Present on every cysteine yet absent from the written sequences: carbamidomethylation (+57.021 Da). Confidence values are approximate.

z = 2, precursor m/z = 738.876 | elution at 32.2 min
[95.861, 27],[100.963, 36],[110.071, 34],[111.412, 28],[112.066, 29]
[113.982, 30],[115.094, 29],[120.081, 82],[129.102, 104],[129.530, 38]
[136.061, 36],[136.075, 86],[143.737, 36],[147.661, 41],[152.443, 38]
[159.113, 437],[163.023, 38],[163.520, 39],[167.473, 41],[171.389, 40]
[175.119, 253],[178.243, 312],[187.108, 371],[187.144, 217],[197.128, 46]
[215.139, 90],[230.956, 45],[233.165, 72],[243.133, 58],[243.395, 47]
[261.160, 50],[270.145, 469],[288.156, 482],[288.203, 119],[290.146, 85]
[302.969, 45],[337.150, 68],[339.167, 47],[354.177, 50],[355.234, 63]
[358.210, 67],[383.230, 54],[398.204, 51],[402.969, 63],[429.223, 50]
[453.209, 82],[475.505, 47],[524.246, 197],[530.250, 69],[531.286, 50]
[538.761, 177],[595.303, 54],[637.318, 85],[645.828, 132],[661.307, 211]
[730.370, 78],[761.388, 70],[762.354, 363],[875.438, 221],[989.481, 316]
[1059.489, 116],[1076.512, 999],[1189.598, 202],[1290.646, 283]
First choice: SVTISNLTHAYDR
Confidence: almost certain, 99%
Other contenders: none
Modifications: none
Intensity explained: 75%
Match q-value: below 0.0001
Stretches of unproven order: S1-V2
Peak annotations:
[95.861, 27] unknown,[100.963, 36] unknown,[110.071, 34] H immonium,[111.412, 28] unknown,[112.066, 29] unknown
[113.982, 30] unknown,[115.094, 29] unknown,[120.081, 82] unknown,[129.102, 104] unknown,[129.530, 38] unknown
[136.061, 36] unknown,[136.075, 86] Y immonium,[143.737, 36] unknown,[147.661, 41] unknown,[152.443, 38] unknown
[159.113, 437] a2,[163.023, 38] unknown,[163.520, 39] unknown,[167.473, 41] unknown,[171.389, 40] unknown
[175.119, 253] y1,[178.243, 312] unknown,[187.108, 371] b2,[187.144, 217] int. TI-CO,[197.128, 46] int. TI-H2O
[215.139, 90] int. TI,[230.956, 45] unknown,[233.165, 72] unknown,[243.133, 58] unknown,[243.395, 47] unknown
[261.160, 50] unknown,[270.145, 469] b3-H2O,[288.156, 482] b3,[288.203, 119] unknown,[290.146, 85] y2
[302.969, 45] unknown,[337.150, 68] unknown,[339.167, 47] unknown,[354.177, 50] unknown,[355.234, 63] unknown
[358.210, 67] unknown,[383.230, 54] b4-H2O,[398.204, 51] unknown,[402.969, 63] unknown,[429.223, 50] unknown
[453.209, 82] y3,[475.505, 47] unknown,[524.246, 197] y4,[530.250, 69] y9-NH3 2+,[531.286, 50] unknown
[538.761, 177] y9 2+,[595.303, 54] y10 2+,[637.318, 85] y11-NH3 2+,[645.828, 132] y11 2+,[661.307, 211] y5
[730.370, 78] precursor-NH3 2+,[761.388, 70] unknown,[762.354, 363] y6,[875.438, 221] y7,[989.481, 316] y8
[1059.489, 116] y9-NH3,[1076.512, 999] y9,[1189.598, 202] y10,[1290.646, 283] y11

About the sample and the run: Organism of origin: Prevotella intermedia ATCC 25611 = DSM 20706. Sample details: strain: ATCC 25611; medium: brain-heart infusion and tryptic soy broth with hemin, vitamin K and cysteine; time: 24 h growth. The sample was digested using trypsin. Instrument used: Orbitrap Fusion Lumos.